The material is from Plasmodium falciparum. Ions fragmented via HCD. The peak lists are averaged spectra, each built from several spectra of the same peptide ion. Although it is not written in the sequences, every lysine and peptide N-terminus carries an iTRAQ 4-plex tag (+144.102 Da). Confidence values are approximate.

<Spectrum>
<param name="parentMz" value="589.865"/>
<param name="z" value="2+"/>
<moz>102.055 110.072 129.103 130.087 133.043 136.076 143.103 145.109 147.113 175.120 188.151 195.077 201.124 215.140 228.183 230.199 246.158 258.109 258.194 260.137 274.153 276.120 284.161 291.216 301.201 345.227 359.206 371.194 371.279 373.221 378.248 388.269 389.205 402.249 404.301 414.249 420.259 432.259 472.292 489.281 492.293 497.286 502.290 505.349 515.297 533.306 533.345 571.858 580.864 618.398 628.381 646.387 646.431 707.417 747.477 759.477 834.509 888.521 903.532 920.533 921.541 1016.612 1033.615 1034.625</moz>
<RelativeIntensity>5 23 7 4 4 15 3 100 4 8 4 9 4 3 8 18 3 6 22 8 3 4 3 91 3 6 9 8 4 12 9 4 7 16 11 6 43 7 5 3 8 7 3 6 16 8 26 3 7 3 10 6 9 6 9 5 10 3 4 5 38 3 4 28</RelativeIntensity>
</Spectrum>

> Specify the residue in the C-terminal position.
Residue: lysine (K).

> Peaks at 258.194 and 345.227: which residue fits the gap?
They sit 87.033 apart, and that matches serine (S) (residue mass 87.032).

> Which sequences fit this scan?
ISSTLIEK [0.99]

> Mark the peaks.
Imm-E at 102.06, whole tag at 145.11, int TL at 215.14, a1+ at 230.20, int SST-H2O at 258.11, b1+ at 258.19, int SST at 276.12, y1+ at 291.22, b2+ at 345.23, int SSTL at 389.21, y2-H2O+ at 402.25, b3-H2O+ at 414.25, y2+ at 420.26, b3+ at 432.26, b4-H2O+ at 515.30, b4+ at 533.31, y3+ at 533.35, p-H2O++ at 580.86, a5+ at 618.40, b5-H2O+ at 628.38, b5+ at 646.39, y4+ at 646.43, y5+ at 747.48, b6+ at 759.48, y6+ at 834.51, b7+ at 888.52, y7-H2O+ at 903.53, y7+ at 921.54

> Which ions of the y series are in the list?
y1, y2, y3, y4, y5, y6 and y7.